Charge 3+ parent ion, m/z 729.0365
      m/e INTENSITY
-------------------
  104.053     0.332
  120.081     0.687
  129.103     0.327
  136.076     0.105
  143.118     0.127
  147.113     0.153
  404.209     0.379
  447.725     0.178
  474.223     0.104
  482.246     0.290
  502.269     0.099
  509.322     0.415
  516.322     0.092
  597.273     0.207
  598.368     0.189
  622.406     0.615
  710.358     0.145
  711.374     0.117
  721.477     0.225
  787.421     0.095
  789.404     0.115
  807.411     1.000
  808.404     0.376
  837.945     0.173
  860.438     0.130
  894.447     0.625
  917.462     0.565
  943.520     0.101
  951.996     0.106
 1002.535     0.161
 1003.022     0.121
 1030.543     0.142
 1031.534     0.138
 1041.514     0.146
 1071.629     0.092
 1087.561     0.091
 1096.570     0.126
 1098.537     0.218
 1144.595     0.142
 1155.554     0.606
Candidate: AKGDLIMMGIGGFSPLN[Deamidated]GFMK (almost certain)
Chemical formula: C98H157N23O27S3
Precursor error: +4.4 ppm
Bonds covered: 11 of 20
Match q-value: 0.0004
Species: Nitratidesulfovibrio vulgaris
Precursor neutral mass: 2184.088 Da
Interpreted peaks: 104.053: immonium M | 120.081: immonium F | 129.103: y1-H2O | 147.113: y1 | 404.209: y7++ | 447.725: y8++ | 482.246: y4 | 597.273: y5 | 710.358: y6 | 807.411: y7 | 860.438: b8 | 894.447: y8 | 917.462: b9 | 1030.543: b10 | 1041.514: y9 | 1087.561: b11 | 1098.537: y10 | 1144.595: b12 | 1155.554: y11

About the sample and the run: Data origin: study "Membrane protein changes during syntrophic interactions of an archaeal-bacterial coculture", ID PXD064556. The study's record names Nitratidesulfovibrio vulgaris str. Hildenborough and Methanococcus maripaludis S2. Sample details: material: whole cells; medium: CCMA medium, anaerobic, 37 °C; time: stationary phase. Protease used: trypsin. Mass spectrometer Orbitrap Exploris 480, fragmentation HCD.